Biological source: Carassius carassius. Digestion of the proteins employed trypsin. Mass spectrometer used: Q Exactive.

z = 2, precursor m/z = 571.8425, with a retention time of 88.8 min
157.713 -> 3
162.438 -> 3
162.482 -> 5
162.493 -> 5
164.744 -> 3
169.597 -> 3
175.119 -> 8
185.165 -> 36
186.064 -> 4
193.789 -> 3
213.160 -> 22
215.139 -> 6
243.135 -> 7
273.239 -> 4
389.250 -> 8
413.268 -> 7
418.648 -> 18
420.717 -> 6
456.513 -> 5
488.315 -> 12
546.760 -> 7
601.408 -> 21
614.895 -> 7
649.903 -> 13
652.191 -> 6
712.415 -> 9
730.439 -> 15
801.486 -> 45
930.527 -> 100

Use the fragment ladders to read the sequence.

The precursor, m/z 571.8425 with charge state 2+, has neutral mass 1141.670 Da.

From a start of water plus a proton (19.018), the y ions read from the C-terminal end:
y1 175.119: +156.101 = R
y3 389.250: +214.131 = a gap (could be L/I + T, in either order)
y4 488.315: +99.065 = V
y5 601.408: +113.093 = L/I
y6 730.439: +129.031 = E
y7 801.486: +71.047 = A
y8 930.527: +129.041 = E
From the last y ion up to MH+: 212.15 = a gap (could be L/I + V, in either order)

So far the sequence reads [212.15 Da]EAELV[214.131 Da]R, with masses in place of the unread parts. L stands for leucine or isoleucine, which have the same mass.

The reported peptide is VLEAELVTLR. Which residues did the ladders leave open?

- VL: calculated 212.152, observed 212.15
- TL: calculated 214.132, observed 214.131
Peptide mass: 1141.671 Da (calculated).

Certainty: 0.99
Peak identities:
m/z 175.119: y1
m/z 185.165: a2
m/z 213.160: b2
m/z 215.139: internal TL
m/z 243.135: internal LE
m/z 389.250: y3
m/z 488.315: y4
m/z 601.408: y5
m/z 730.439: y6
m/z 801.486: y7
m/z 930.527: y8